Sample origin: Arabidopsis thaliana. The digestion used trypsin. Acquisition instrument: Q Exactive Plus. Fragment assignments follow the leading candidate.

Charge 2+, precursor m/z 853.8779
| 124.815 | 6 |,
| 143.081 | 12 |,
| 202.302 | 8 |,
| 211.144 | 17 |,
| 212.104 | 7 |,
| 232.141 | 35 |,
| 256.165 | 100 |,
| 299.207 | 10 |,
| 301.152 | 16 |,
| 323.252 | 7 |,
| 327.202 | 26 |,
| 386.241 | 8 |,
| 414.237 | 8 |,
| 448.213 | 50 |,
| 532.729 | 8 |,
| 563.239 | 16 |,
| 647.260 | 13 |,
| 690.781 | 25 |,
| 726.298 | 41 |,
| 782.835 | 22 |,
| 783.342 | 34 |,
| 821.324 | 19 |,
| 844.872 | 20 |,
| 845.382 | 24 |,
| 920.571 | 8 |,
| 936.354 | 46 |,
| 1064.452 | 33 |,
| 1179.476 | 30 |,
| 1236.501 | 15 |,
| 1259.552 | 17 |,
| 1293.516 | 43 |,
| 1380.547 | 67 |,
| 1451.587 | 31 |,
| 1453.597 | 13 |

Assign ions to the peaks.
  232.141 y2+ +GR
  448.213 y4+ +SE
  563.239 y5+ +D
  821.324 y7+ +EE
  936.354 y8+ +D
  1064.452 y9+ +K
  532.729 y9++
  1179.476 y10+ +N[Deamidated]
  1236.501 y11+ +G
  1293.516 y12+ +G
  647.260 y12++
  1380.547 y13+ +S
  690.781 y13++
  1451.587 y14+ +A
  726.298 y14++
  782.835 y15++ +L
  143.081 b2+ +AA
  256.165 b3+ +L
  327.202 b4+ +A
  414.237 b5+ +S
  1259.552 b13+
  299.207 a4+
  386.241 a5+
  844.872 precursor-H2O++
  301.152 GN[Deamidated]K internal
  783.342 y15++ 13C

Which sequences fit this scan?
#1 AALASGGN[Deamidated]KDEEDSEGR | 0.99

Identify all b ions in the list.
b2, b3, b4, b5 and b13.

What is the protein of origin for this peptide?
Ankyrin repeat domain-containing protein 2A (AKR2A, Q9SAR5), residues 236 to 252; it is shared, with other genes numbering 5.

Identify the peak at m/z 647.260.
Identity of m/z 647.260: y12++ - the last 12 residues (GGNKDEEDSEGR), charge 2+.

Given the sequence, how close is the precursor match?
By calculation the m/z is 853.8768, which means an error of +1.3 ppm.